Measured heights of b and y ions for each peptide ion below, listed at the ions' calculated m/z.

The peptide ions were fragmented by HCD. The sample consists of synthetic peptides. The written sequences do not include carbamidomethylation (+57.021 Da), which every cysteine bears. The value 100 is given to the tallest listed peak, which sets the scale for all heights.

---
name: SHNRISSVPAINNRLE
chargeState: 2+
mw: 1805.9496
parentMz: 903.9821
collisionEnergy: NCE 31
peaks:
  148.060: 8  # y1
  225.098: 74  # b2
  261.145: 12  # y2
  339.141: 10  # b3
  417.246: 10  # y3
  441.233: 9  # b8^2+
  495.242: 27  # b4
  525.278: 21  # b10^2+
  734.915: 14  # y13^2+
  773.914: 100  # b14^2+
  791.937: 9  # y14^2+
  830.456: 42  # b15^2+
  881.459: 65  # b8

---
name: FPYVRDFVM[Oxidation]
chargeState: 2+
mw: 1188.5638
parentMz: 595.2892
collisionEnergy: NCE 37
peaks:
  166.053: 100  # y1
  245.128: 21  # b2
  265.122: 17  # y2
  389.698: 24  # b6^2+
  408.192: 5  # b3
  412.190: 2  # y3
  463.232: 2  # b7^2+
  507.260: 1  # b4
  521.755: 22  # y8^2+
  663.361: 3  # b5
  683.318: 18  # y5
  778.388: 71  # b6
  782.387: 50  # y6
  925.457: 18  # b7
  945.450: 92  # y7
  1024.525: 13  # b8
  1042.503: 23  # y8

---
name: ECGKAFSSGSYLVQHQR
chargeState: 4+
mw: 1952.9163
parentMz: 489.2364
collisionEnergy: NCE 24
peaks:
  175.119: 3  # y1
  220.622: 2  # y3^2+
  284.651: 2  # y4^2+
  290.081: 4  # b2
  303.178: 5  # y2
  315.175: 1  # y7^3+
  334.185: 7  # y5^2+
  344.186: 4  # y8^3+
  347.155: 2  # b6^2+
  363.193: 4  # y9^3+
  390.671: 1  # b7^2+
  390.727: 16  # y6^2+
  392.204: 15  # y10^3+
  421.214: 12  # y11^3+
  440.236: 13  # y3
  470.237: 3  # y12^3+
  472.259: 24  # y7^2+
  515.775: 31  # y8^2+
  536.615: 5  # y14^3+
  544.286: 100  # y9^2+
  555.622: 63  # y15^3+
  568.295: 22  # y4
  587.802: 85  # y10^2+
  608.965: 14  # y16^3+
  631.318: 74  # y11^2+
  644.287: 2  # b12^2+
  667.363: 12  # y5
  704.852: 5  # y12^2+
  740.371: 7  # y13^2+
  780.448: 3  # y6
  943.511: 1  # y7

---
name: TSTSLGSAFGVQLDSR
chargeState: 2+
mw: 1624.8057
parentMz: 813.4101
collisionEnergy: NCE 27
peaks:
  175.119: 2  # y1
  189.087: 8  # b2
  262.151: 21  # y2
  290.135: 2  # b3
  377.167: 13  # b4
  377.178: 13  # y3
  461.243: 1  # y8^2+
  490.251: 13  # b5
  490.262: 13  # y4
  540.278: 1  # y10^2+
  547.272: 2  # b6
  568.788: 1  # y11^2+
  618.321: 23  # y5
  625.330: 3  # y12^2+
  634.304: 1  # b7
  668.846: 1  # y13^2+
  705.341: 3  # b8
  717.389: 8  # y6
  719.370: 3  # y14^2+
  774.410: 45  # y7
  852.410: 2  # b9
  909.431: 1  # b10
  921.479: 51  # y8
  992.516: 27  # y9
  1008.500: 1  # b11
  1079.548: 27  # y10
  1136.558: 100  # b12
  1136.569: 100  # y11
  1249.642: 17  # b13
  1249.654: 17  # y12
  1336.686: 11  # y13
  1437.733: 3  # y14

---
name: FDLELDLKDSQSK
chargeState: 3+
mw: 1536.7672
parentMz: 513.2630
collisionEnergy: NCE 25
peaks:
  147.113: 2  # y1
  225.121: 1  # y4^2+
  234.145: 2  # y2
  263.103: 26  # b2
  346.682: 2  # y6^2+
  362.203: 1  # y3
  376.187: 3  # b3
  403.224: 22  # y7^2+
  449.235: 4  # y4
  460.738: 3  # y8^2+
  505.229: 2  # b4
  517.280: 18  # y9^2+
  545.277: 1  # b9^2+
  564.262: 6  # y5
  581.801: 24  # y10^2+
  618.313: 1  # b5
  638.343: 100  # y11^2+
  692.357: 3  # y6
  695.857: 73  # y12^2+
  733.340: 2  # b6
  805.441: 2  # y7
  846.424: 1  # b7
  920.468: 3  # y8
  1033.552: 2  # y9
  1162.595: 1  # y10

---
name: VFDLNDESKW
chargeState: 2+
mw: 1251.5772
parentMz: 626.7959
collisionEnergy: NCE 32
peaks:
  205.097: 13  # y1
  247.144: 34  # b2
  333.192: 30  # y2
  362.171: 61  # b3
  420.224: 29  # y3
  446.214: 2  # y7^2+
  475.255: 1  # b4
  549.267: 13  # y4
  577.262: 3  # y9^2+
  664.294: 20  # y5
  704.325: 1  # b6
  778.337: 40  # y6
  891.421: 35  # y7
  1006.448: 100  # y8
  1153.516: 43  # y9

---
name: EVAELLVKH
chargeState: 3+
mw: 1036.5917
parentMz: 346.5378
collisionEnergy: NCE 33
peaks:
  156.077: 100  # y1
  229.118: 1  # b2
  248.666: 3  # y4^2+
  284.172: 17  # y2
  300.155: 2  # b3
  305.208: 6  # y5^2+
  369.729: 1  # y6^2+
  383.240: 15  # y3
  405.248: 2  # y7^2+
  496.324: 14  # y4
  609.408: 9  # y5
  738.451: 1  # y6

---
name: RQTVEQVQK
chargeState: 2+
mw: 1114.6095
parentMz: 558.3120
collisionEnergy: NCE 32
peaks:
  147.113: 58  # y1
  275.171: 47  # y2
  485.283: 20  # b4
  614.326: 36  # b5
  742.384: 99  # b6
  841.453: 100  # b7
  969.511: 52  # b8

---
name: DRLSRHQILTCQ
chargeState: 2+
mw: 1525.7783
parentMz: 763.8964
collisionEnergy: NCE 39
peaks:
  147.076: 100  # y1
  272.135: 27  # b2
  307.107: 89  # y2
  383.209: 78  # b6^2+
  385.219: 8  # b3
  408.155: 28  # y3
  447.239: 37  # b7^2+
  472.251: 9  # b4
  503.781: 22  # b8^2+
  521.239: 7  # y4
  560.323: 25  # b9^2+
  610.847: 16  # b10^2+
  628.353: 22  # b5
  690.862: 22  # b11^2+
  706.383: 89  # y11^2+
  765.411: 9  # b6
  899.440: 9  # y7
  1142.573: 9  # y9
  1255.658: 15  # y10